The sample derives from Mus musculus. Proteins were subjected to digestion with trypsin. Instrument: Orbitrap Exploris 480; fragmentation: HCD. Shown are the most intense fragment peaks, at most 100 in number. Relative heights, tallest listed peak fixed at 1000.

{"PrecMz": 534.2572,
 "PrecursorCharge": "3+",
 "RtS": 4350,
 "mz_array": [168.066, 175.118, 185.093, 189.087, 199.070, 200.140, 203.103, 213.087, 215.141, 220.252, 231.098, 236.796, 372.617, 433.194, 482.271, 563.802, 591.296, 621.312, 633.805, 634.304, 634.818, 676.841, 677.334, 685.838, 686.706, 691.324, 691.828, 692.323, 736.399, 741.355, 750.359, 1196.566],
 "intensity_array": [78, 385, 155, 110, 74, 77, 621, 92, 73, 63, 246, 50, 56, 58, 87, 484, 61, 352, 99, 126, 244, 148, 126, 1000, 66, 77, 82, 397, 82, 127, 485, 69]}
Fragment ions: y1 at 175.118; a2 at 203.103; b2-H2O at 213.087; b2 at 231.098; y8 2+ at 482.271; y9 2+ at 563.802; y10 2+ at 621.312; y11-H2O 2+ at 676.841; y11 2+ at 685.838; y6 at 736.399; y12-H2O 2+ at 741.355; y12 2+ at 750.359
Call: TEEDYARDSLFVR [0.99]
Formula: C69H105N19O25 | Precursor error: -2.0 ppm | Intensity explained: 66% | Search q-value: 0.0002 | Protein match: Protein CREG1 (Creg1, O88668) | Protein positions: 162-174 | Protein's organism: Mus musculus | Precursor neutral mass: 1599.750 Da